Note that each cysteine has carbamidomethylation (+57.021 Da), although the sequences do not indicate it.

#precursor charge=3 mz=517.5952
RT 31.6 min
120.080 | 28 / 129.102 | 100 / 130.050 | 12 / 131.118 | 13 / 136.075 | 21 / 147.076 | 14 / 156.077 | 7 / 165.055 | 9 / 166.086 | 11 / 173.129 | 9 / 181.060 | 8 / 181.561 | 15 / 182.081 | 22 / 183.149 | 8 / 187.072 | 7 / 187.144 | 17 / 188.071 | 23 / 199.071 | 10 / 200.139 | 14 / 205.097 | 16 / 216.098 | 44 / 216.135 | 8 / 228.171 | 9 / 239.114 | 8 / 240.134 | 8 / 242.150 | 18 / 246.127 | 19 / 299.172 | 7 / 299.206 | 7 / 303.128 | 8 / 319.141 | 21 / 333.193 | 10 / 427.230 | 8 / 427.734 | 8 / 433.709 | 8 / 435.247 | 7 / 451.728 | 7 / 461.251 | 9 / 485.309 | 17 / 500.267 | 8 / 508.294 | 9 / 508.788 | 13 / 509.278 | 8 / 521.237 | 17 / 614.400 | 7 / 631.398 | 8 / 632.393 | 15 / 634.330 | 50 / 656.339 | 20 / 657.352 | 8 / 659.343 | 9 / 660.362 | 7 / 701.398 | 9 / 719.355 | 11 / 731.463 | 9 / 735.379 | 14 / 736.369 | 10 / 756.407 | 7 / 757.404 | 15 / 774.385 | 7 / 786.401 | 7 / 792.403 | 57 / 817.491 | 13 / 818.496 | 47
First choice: ISKTGEAETITTHY
Assignment confidence: probable
Could also be: n/a
Modified residues: none
Molecular formula: C67H107N17O25
Precursor mass error: +0.9 ppm
Bonds covered: 6 of 13
Stretches of unproven order: S2-E8
Annotated peaks:
120.080 | 28 <?> / 129.102 | 100 <?> / 130.050 | 12 <?> / 131.118 | 13 <?> / 136.075 | 21 <immonium Y> / 147.076 | 14 <?> / 156.077 | 7 <?> / 165.055 | 9 <?> / 166.086 | 11 <?> / 173.129 | 9 <a2> / 181.060 | 8 <?> / 181.561 | 15 <?> / 182.081 | 22 <y1> / 183.149 | 8 <?> / 187.072 | 7 <?> / 187.144 | 17 <?> / 188.071 | 23 <?> / 199.071 | 10 <?> / 200.139 | 14 <?> / 205.097 | 16 <?> / 216.098 | 44 <?> / 216.135 | 8 <?> / 228.171 | 9 <?> / 239.114 | 8 <?> / 240.134 | 8 <?> / 242.150 | 18 <?> / 246.127 | 19 <?> / 299.172 | 7 <?> / 299.206 | 7 <?> / 303.128 | 8 <?> / 319.141 | 21 <y2> / 333.193 | 10 <?> / 427.230 | 8 <?> / 427.734 | 8 <?> / 433.709 | 8 <?> / 435.247 | 7 <?> / 451.728 | 7 <?> / 461.251 | 9 <?> / 485.309 | 17 <?> / 500.267 | 8 <?> / 508.294 | 9 <?> / 508.788 | 13 <?> / 509.278 | 8 <?> / 521.237 | 17 <y4> / 614.400 | 7 <?> / 631.398 | 8 <?> / 632.393 | 15 <?> / 634.330 | 50 <y5> / 656.339 | 20 <?> / 657.352 | 8 <?> / 659.343 | 9 <?> / 660.362 | 7 <?> / 701.398 | 9 <?> / 719.355 | 11 <y13^2> / 731.463 | 9 <?> / 735.379 | 14 <y6> / 736.369 | 10 <?> / 756.407 | 7 <?> / 757.404 | 15 <?> / 774.385 | 7 <?> / 786.401 | 7 <?> / 792.403 | 57 <?> / 817.491 | 13 <?> / 818.496 | 47 <?>

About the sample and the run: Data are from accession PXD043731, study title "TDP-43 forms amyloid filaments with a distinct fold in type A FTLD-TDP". The analysed material came from Homo sapiens. Enzyme: chymotrypsin. Peptides were fragmented with HCD and the spectra were recorded on Orbitrap Eclipse.